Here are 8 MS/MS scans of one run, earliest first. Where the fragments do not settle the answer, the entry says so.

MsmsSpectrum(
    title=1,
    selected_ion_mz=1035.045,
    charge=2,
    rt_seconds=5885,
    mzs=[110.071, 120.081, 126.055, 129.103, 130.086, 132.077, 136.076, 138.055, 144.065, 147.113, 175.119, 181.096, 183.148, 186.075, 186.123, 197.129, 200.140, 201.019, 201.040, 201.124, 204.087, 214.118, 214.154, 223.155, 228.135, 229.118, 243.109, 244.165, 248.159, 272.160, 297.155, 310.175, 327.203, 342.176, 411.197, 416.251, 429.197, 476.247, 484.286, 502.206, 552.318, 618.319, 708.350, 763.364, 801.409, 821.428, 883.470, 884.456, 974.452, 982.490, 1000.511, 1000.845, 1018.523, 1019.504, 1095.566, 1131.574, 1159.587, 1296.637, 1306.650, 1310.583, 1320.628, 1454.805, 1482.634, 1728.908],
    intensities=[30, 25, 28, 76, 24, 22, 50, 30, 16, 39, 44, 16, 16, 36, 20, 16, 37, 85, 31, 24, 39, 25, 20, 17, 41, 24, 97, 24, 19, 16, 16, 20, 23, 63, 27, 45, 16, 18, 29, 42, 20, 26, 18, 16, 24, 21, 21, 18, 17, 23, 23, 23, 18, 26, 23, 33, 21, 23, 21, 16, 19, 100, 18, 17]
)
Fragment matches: y(1) at 147.11, y(2) at 248.16, y(4) at 416.25, y(10) at 1131.57, y(13) at 1454.81, b(2) at 243.11, b(3) at 342.18, b(4) at 502.21, y(1)-H2O at 129.10, y(1)-NH3 at 130.09, int ISA at 272.16
Putative IDs:
  [Carbamidomethyl]-GQVC[Carbamidomethyl]LPIISAENWKPATK [40%]

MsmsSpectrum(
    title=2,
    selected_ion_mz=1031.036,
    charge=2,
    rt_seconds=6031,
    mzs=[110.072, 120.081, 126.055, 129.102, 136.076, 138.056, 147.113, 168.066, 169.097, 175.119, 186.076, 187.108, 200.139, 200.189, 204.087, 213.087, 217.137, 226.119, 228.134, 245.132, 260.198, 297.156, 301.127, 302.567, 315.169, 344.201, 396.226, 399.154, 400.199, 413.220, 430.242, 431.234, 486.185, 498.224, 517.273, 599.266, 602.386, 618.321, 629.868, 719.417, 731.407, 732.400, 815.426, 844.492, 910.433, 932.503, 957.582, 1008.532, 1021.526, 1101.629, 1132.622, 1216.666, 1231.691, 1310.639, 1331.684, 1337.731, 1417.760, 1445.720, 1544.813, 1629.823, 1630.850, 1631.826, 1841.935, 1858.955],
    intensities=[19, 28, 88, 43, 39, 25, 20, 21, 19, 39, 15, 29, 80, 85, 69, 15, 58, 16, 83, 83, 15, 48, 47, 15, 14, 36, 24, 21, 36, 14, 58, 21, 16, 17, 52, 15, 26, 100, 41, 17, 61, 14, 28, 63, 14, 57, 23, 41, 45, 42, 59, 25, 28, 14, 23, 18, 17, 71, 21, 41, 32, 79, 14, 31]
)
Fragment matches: y(1) at 147.11, y(2) at 260.20, y(6) at 602.39, y(9) at 932.50, y(11) at 1132.62, y(12) at 1231.69, y(14) at 1417.76, y(16) at 1629.82, y(16)^2+ at 815.43, b(2) at 245.13, b(3) at 344.20, b(4) at 431.23, y(1)-H2O at 129.10, b(4)-H2O at 413.22, b(9)-H2O at 910.43, a(2) at 217.14, precursor-H2O^2+ at 1021.53, int VTN-H2O at 297.16, int VTN at 315.17, int PDGE at 399.15, int PDGEV at 498.22, int PDGEVT at 599.27
Putative IDs:
  MLVSPDGEVTVTNDGATILK at M+1 [99%]

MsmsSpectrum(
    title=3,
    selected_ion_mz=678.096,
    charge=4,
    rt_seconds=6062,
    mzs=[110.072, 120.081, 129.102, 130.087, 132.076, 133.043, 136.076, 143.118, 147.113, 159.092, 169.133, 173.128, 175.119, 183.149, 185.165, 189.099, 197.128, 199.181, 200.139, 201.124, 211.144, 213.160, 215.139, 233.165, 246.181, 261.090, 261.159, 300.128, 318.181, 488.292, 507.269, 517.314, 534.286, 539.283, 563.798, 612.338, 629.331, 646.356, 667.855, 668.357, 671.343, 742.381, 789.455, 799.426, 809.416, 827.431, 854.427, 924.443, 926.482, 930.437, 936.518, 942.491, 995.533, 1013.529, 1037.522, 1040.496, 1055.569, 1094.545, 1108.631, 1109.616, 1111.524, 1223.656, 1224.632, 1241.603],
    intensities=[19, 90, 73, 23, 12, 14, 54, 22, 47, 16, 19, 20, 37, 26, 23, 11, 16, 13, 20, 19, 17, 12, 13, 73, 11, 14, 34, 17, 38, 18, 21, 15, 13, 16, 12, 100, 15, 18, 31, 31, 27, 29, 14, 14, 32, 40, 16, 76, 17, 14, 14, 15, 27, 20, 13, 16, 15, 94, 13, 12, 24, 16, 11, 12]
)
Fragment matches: y(1) at 175.12, y(4) at 534.29, y(5) at 671.34, y(7) at 827.43, y(9) at 1013.53, y(9)^2+ at 507.27, y(11) at 1223.66, y(11)^2+ at 612.34, y(13)^2+ at 742.38, b(2) at 211.14, b(5) at 539.28, b(8) at 854.43, b(10) at 1040.50, b(11) at 1111.52, y(9)-H2O at 995.53, y(12)-H2O^2+ at 667.86, a(2) at 183.15, Imm-H at 110.07, Imm-C(cam) at 133.04, y(12)-H2O^2+ 13C at 668.36
Putative IDs:
  LPDNVSLDEGALMEPLSVGVHAC[Carbamidomethyl]KR at M+2 [99%]

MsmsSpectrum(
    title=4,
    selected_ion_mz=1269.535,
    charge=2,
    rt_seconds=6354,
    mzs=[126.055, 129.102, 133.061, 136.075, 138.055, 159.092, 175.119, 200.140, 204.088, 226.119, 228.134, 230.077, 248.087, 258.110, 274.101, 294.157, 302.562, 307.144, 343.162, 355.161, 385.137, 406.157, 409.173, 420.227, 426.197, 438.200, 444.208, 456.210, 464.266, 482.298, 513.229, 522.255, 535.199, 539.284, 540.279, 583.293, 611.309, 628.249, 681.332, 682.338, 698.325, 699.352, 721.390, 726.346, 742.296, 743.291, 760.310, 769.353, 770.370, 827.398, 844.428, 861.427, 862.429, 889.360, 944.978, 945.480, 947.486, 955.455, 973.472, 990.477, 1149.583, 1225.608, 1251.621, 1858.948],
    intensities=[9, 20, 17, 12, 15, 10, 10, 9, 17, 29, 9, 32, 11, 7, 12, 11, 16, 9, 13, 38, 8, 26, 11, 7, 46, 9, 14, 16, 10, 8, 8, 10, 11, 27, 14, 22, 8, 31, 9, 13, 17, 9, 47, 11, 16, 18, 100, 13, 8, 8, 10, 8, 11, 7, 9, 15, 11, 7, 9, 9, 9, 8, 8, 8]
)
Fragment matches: y(1) at 133.06, y(2) at 248.09, y(4) at 406.16, y(5) at 535.20, y(7) at 760.31, y(8) at 889.36, b(2) at 230.08, b(3) at 343.16, b(4) at 444.21, y(7)-H2O at 742.30, y(7)-NH3 at 743.29, b(4)-H2O at 426.20, b(5)-H2O at 539.28, b(6)-NH3 at 726.35, b(7)-NH3 at 827.40, int GEA at 258.11, int TGD at 274.10, int EPQ at 355.16, int PQET at 456.21, int PQETG at 513.23, Imm-W at 159.09
Putative IDs:
  DNLTLWTSDTQGEADEPQETGDN at M+2 [90%]

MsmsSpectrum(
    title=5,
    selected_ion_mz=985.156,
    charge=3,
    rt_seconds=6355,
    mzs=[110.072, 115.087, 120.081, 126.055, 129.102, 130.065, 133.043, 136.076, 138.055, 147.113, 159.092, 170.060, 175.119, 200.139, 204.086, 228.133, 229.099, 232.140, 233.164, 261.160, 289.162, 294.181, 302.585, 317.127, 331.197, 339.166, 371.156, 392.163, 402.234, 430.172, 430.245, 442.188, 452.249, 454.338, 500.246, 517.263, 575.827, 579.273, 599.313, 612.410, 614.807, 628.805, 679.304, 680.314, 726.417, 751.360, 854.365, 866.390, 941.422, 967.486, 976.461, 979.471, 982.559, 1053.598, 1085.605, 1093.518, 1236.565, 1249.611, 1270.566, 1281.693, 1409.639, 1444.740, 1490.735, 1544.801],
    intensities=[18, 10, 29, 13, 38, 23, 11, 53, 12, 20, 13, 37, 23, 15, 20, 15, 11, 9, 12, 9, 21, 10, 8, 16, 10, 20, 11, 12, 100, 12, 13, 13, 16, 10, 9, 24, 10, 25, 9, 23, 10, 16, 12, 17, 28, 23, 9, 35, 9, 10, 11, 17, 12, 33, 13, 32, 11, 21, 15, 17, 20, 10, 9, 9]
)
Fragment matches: y(1) at 147.11, y(4) at 402.23, y(5) at 517.26, y(6) at 680.31, y(7) at 751.36, y(8) at 866.39, y(9) at 979.47, y(10) at 1093.52, y(12) at 1249.61, y(13) at 1409.64, b(4) at 454.34, b(6) at 612.41, b(10) at 982.56, b(11) at 1053.60, b(12)^2+ at 575.83, b(13) at 1281.69, b(14) at 1444.74, y(1)-H2O at 129.10, y(2)-H2O at 200.14, y(17)-H2O^2+ at 941.42, int NL at 228.13, int PM at 229.10, int VC[Carbamidomethyl]G at 317.13, int PSAD at 371.16, int PMY at 392.16, Imm-C(cam) at 133.04, Imm-Y at 136.08
Putative IDs:
  KVIISAPSADAPMYVC[Carbamidomethyl]GVNLDAYDPSAK at M+1 [99%]

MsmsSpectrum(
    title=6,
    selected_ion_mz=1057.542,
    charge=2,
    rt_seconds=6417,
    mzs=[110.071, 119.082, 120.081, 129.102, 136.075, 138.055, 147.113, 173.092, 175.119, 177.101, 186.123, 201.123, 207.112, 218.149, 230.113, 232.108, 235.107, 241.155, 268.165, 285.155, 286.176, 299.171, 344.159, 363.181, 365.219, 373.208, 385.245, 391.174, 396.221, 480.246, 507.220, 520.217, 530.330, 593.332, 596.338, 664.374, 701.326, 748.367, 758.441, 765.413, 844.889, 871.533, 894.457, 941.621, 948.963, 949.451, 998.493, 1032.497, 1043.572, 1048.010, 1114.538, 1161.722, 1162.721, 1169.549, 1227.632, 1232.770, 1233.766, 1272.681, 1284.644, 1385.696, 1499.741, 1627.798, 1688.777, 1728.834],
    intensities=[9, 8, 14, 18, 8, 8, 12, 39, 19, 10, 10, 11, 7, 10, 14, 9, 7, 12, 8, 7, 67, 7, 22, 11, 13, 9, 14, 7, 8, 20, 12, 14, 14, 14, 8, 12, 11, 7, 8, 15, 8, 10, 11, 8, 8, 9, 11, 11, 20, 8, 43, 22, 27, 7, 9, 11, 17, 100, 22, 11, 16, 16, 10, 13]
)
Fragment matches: y(1) at 147.11, y(2) at 218.15, y(3) at 365.22, y(4) at 480.25, y(5) at 593.33, y(6) at 664.37, y(7) at 765.41, y(8) at 894.46, y(10) at 1114.54, y(11) at 1227.63, y(12) at 1284.64, y(13) at 1385.70, y(14) at 1499.74, y(16) at 1627.80, y(17) at 1728.83, b(2) at 173.09, b(3) at 286.18, b(4) at 385.25, y(1)-H2O at 129.10, y(2)-NH3 at 201.12, b(3)-H2O at 268.17, b(7)-H2O at 596.34, int TGA at 230.11, int TGAN at 344.16, Imm-F at 120.08, Imm-Y at 136.08
Putative IDs:
  TAIVTGANTGIGYETALDFAK at M+1 [99%]

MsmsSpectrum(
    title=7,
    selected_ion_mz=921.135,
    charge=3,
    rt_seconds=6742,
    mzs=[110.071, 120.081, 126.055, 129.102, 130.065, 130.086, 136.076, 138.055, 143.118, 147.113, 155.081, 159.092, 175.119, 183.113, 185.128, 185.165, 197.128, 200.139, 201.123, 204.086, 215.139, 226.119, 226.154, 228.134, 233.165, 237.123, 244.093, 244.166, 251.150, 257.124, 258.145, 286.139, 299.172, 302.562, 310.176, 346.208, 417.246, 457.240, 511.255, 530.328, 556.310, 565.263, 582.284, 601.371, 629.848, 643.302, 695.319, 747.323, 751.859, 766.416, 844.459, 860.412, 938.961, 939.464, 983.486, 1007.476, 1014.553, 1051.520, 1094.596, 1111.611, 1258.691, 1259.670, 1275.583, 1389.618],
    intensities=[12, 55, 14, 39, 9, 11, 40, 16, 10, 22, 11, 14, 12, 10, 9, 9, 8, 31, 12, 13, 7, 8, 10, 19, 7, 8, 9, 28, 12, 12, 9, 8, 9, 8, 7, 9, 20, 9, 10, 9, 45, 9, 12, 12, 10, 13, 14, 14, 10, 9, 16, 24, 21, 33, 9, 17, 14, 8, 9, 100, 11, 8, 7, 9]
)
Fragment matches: y(1) at 147.11, y(3) at 346.21, y(4) at 417.25, y(5) at 530.33, y(6) at 601.37, y(8) at 844.46, y(10) at 1014.55, y(11) at 1111.61, y(11)^2+ at 556.31, y(12) at 1258.69, y(12)^2+ at 629.85, b(3) at 257.12, b(5) at 457.24, b(7) at 643.30, b(10) at 983.49, b(12) at 1275.58, b(13) at 1389.62, b(13)^2+ at 695.32, b(14)^2+ at 751.86, y(1)-H2O at 129.10, y(1)-NH3 at 130.09, y(2)-NH3 at 258.15, y(11)-NH3 at 1094.60, b(6)-NH3 at 511.26, b(11)-NH3^2+ at 565.26, b(19)-NH3^2+ at 1007.48, int PG at 155.08, int SL-H2O at 183.11, int LA at 185.13, int NL-CO at 200.14, int SL at 201.12, int PK at 226.15, int NL at 228.13, int EN at 244.09, int PGLNEA at 582.28, Imm-F at 120.08, Imm-Y at 136.08
Putative IDs:
  AGQSLADPKDYENLFPGLNEAIAAQK at M+1 [99%]

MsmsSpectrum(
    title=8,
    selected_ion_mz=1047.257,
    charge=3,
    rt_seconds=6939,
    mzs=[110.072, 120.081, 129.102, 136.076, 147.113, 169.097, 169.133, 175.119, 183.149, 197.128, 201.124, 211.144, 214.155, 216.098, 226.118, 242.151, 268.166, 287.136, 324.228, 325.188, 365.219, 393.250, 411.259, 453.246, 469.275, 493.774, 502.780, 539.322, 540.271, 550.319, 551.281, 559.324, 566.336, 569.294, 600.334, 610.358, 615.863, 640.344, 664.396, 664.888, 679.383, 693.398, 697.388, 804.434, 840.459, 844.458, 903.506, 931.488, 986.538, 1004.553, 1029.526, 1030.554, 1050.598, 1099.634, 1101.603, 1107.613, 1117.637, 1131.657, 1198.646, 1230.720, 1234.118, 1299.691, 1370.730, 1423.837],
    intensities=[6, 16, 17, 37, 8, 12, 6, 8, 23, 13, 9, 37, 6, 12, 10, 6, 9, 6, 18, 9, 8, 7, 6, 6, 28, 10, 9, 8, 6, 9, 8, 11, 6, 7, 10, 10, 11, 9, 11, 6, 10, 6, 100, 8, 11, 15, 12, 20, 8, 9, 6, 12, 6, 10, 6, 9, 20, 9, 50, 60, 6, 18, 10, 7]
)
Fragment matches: y(1) at 147.11, y(5) at 600.33, y(6) at 697.39, y(7) at 844.46, y(8) at 931.49, y(9) at 1030.55, y(10) at 1101.60, y(11) at 1198.65, y(12) at 1299.69, y(13) at 1370.73, b(2) at 197.13, b(9) at 804.43, b(10) at 903.51, b(11) at 1004.55, b(11)^2+ at 502.78, b(12) at 1117.64, b(12)^2+ at 559.32, b(13) at 1230.72, b(13)^2+ at 615.86, b(14)^2+ at 664.40, y(1)-H2O at 129.10, y(6)-H2O at 679.38, b(11)-H2O at 986.54, b(11)-H2O^2+ at 493.77, b(12)-H2O at 1099.63, b(12)-H2O^2+ at 550.32, a(2) at 169.13, int PA at 169.10, int IP-CO at 183.15, int VT at 201.12, int IP at 211.14, int QL-CO at 214.16, int SQ at 216.10, int QL at 242.15, int PAV at 268.17, int SQA at 287.14, int IIP at 324.23, int PLIS at 411.26, int PLISQ at 539.32, int PPDQL at 551.28, int PLISQA at 610.36, Imm-H at 110.07, Imm-F at 120.08
Putative IDs:
  VPVIGGHSGVTIIPLISQATPAVSFPPDQLK at M+1 [98%]

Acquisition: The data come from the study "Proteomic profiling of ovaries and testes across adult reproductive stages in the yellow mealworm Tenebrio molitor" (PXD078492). The specimen is from Tenebrio molitor. Sample conditions: material: ovary; time: 1 days post-eclosion. The enzyme used for digestion was trypsin. The fragmentation method was HCD, and the measurements were made on Q Exactive HF.